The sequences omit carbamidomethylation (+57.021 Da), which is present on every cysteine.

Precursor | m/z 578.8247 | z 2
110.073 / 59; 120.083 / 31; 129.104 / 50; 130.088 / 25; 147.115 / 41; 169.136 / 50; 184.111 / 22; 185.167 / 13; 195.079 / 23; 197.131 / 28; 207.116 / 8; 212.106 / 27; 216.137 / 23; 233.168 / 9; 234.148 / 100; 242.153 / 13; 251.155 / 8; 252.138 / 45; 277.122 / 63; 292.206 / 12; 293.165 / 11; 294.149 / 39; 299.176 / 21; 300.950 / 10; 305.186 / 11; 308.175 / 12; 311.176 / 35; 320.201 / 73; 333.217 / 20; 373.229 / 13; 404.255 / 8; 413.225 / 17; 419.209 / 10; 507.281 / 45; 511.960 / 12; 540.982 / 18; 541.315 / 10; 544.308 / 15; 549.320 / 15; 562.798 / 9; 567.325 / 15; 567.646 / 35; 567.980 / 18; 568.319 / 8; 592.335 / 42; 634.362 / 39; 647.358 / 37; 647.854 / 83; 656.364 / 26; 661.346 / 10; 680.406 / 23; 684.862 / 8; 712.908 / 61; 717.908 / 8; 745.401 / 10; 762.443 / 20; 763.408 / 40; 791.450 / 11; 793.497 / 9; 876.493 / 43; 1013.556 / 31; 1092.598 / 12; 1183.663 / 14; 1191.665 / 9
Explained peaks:
| m/z | ion |
|---|---|
| 147.115 | y1 +K |
| 234.148 | y2 +S |
| 305.186 | y3 +A |
| 404.255 | y4 +V |
| 567.325 | y5 +Y |
| 680.406 | y6 +I |
| 793.497 | y7 +I |
| 129.104 | y1-H2O |
| 130.088 | y1-NH3 |
| 216.137 | y2-H2O |
| 120.083 | imm. F |
Rank 1: ESFIIYVASK
How sure: 98%
Mods: none
Calculated mass: 1155.6176 Da
Explained intensity: 20%
Backbone bonds with an ion: 7 of 9
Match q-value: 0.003
From protein: Phage protein (RAK27_09470, A0AAW9K646)
Protein positions: 38-47
Organism: Carnobacterium maltaromaticum
Residues whose order the peaks leave open: E1-F3

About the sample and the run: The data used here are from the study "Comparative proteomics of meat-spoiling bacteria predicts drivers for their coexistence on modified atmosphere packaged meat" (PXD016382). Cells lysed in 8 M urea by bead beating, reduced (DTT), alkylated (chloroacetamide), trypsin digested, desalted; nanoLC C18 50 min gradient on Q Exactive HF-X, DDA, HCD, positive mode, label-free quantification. The sample: material: bacterial cells; medium: meat simulation medium; time: exponential growth phase. Protease for the digest: trypsin. Mass spectrometer: Q Exactive HF-X. Fragmentation method: HCD.